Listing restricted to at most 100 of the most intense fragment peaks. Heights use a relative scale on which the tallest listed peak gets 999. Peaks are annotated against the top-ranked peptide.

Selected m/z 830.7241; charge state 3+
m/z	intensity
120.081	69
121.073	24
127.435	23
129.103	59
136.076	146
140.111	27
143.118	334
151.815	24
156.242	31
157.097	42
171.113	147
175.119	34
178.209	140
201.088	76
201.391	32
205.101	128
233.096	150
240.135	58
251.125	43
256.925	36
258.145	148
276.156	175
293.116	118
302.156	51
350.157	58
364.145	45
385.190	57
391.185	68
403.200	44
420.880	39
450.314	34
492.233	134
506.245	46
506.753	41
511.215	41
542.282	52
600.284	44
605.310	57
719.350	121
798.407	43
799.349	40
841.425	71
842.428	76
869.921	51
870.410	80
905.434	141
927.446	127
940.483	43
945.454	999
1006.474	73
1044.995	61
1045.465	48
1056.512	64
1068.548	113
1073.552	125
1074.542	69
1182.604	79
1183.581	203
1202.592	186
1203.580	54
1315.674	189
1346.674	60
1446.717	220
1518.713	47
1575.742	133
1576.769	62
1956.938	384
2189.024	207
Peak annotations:
* 120.081 = F immonium
* 129.103 = y1-H2O
* 136.076 = Y immonium
* 143.118 = a2
* 171.113 = b2
* 205.101 = int MT-CO
* 233.096 = int MT
* 258.145 = y2-H2O
* 276.156 = y2
* 293.116 = int YE
* 302.156 = b3
* 350.157 = int MFA
* 385.190 = b4-H2O
* 391.185 = y3
* 403.200 = b4
* 492.233 = y4
* 605.310 = y5
* 719.350 = y6
* 869.921 = y14(2+)
* 905.434 = y15(2+)
* 927.446 = y8-H2O
* 945.454 = y8
* 1056.512 = y9-NH3
* 1073.552 = y9
* 1202.592 = y10
* 1315.674 = y11
* 1446.717 = y12
* 1575.742 = y13
* 1956.938 = y16
* 2189.024 = y18
Peptide call: GLMTMFAYEMLEKPENLTDEK (prob. 0.99)
Modifications: none | Chemical formula: C109H172N24O36S3 | Explained intensity: 69% | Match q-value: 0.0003 | Observed mass: 2489.150 Da | Residues the ladder does not order: G1-L2, P14-E15, E20-K21

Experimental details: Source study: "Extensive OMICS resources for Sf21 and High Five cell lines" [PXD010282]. Organisms in this study: Spodoptera frugiperda and Trichoplusia ni. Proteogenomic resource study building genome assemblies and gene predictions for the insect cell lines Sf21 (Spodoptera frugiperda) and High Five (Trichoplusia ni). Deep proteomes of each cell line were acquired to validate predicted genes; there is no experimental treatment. Experimental condition: strain: High Five; material: cells; extract: tryptic peptides, high pH reversed-phase prefractionated; method: MaxQuant Andromeda peak list, HCD FTMS. The proteins underwent trypsin digestion. Multiply charged fragments may be listed at their singly charged m/z, since the data were charge-deconvoluted.